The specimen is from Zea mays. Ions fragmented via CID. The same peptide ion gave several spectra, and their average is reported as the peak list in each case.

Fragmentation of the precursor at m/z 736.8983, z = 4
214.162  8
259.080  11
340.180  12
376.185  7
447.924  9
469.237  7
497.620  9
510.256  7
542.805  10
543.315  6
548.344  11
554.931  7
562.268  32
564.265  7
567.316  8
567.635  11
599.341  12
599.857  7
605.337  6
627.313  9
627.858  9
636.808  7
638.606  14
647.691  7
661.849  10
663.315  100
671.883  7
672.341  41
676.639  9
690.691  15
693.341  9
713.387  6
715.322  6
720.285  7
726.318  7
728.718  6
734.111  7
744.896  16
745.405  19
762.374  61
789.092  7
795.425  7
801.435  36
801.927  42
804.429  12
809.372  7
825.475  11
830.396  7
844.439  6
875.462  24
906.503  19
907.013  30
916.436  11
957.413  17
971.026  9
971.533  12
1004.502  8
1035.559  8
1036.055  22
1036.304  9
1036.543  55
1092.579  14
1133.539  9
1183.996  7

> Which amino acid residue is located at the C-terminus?
Arginine, i.e. R.

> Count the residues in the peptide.
26 residues long.

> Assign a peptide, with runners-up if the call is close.
#1 IVVVHHVSNVLGSM(ox)LPIEEIVTWSNR (99%)

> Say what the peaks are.
int PIE	340.18
y3	376.19
b13+++	447.92
b10++	542.81
b10++ M+1	543.32
b5	548.34
y4	562.27
b11++	599.34
b12++	627.86
b18+++	647.69
y5	663.32
y11++	672.34
b19+++	690.69
b14++	744.90
b14++ M+1	745.41
y6	762.37
b15++	801.44
b15++ M+1	801.93
y7	875.46
b17++	906.50
b17++ M+1	907.01
b18++	971.03
b18++ M+1	971.53
y8	1004.50
b19++	1035.56
y9	1133.54

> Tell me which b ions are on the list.
b5, b10, b11, b12, b13, b14, b15, b17, b18 and b19.